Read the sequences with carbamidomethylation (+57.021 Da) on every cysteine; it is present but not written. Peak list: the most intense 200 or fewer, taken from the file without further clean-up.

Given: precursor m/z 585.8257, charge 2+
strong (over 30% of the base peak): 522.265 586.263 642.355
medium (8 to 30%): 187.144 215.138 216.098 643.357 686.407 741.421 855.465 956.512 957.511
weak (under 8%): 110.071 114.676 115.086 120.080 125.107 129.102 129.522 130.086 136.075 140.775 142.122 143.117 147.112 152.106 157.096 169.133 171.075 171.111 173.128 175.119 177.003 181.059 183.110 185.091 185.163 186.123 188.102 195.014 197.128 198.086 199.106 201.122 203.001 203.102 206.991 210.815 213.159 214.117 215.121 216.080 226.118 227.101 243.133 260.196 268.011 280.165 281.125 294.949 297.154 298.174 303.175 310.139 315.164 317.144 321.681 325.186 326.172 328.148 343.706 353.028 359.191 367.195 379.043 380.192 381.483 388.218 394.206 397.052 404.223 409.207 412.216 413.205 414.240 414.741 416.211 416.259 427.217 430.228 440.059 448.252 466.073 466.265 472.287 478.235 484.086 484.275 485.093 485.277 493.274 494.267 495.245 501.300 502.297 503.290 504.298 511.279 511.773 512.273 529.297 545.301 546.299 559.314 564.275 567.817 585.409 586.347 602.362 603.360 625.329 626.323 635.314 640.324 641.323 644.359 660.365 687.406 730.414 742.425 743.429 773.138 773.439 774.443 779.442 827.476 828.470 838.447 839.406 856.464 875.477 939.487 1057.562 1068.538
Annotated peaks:
- y1 +R, 175.12
- y2 +Q, 303.18
- y3 +I, 416.26
- y4 +E, 545.30
- y5 +P, 642.36
- y5^2+, 321.68
- y6 +V, 741.42
- y7 +N, 855.47
- y8 +T, 956.51
- y9 +T, 1057.56
- b2 +LT, 215.14
- b4 +TN, 430.23
- b5 +V, 529.30
- y5-NH3, 625.33
- y7-NH3, 838.45
- y8-NH3, 939.49
- b2-H2O, 197.13
- b3-H2O, 298.17
- b4-H2O, 412.22
- b4-NH3, 413.21
- a2, 187.14
- a5, 501.30
- internal TT-H2O, 185.09
- internal NV-CO, 186.12
- internal TN-CO, 188.10
- internal TN-H2O, 198.09
- internal PE-CO, 199.11
- internal TT, 203.10
- internal NV, 214.12
- internal TN, 216.10
- internal PE, 227.10
- internal EI, 243.13
- internal TNV-H2O, 297.15
- internal TNV, 315.16
- internal TTN, 317.14
- internal VPE, 326.17
- internal TTNV, 416.21
- y4 M+1, 546.30
- y5 M+1, 643.36
- y5 M+2, 644.36
- y6 M+1, 742.43
- y6 M+2, 743.43
- y7 M+1, 856.46
- y8 M+1, 957.51
Rank 1: LTTNVPEIQR, probability 99%
Mods: none
Molecular formula: C50H87N15O17
Calculated mass: 1169.6404 Da
Precursor error: -3.1 ppm
Intensity explained: 54%
Backbone bonds with an ion: 9 of 9

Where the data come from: This one is from Homo sapiens. Method used for fragmentation: HCD.